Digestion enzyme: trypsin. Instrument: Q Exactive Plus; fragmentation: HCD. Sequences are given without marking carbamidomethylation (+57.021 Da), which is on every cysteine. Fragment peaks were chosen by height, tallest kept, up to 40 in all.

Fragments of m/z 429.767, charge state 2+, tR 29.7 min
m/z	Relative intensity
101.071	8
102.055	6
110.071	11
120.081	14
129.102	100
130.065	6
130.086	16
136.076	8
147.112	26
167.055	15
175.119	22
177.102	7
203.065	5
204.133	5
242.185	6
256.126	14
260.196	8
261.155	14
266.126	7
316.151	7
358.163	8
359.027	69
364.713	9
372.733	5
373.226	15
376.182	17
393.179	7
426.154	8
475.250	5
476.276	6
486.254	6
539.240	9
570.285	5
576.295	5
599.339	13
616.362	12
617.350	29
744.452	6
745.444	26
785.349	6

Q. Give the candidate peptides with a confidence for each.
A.
* IKEDIIK	very strong

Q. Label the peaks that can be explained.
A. 147.11: y1 | 260.20: y2 | 617.35: y5 | 745.44: y6 | 373.23: y6^2 | 242.19: b2 | 486.25: b4 | 599.34: b5 | 129.10: y1-18 | 130.09: y1-17 | 364.71: y6-17^2 | 102.06: E immonium

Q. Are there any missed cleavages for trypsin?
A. Missed after K2; count 1.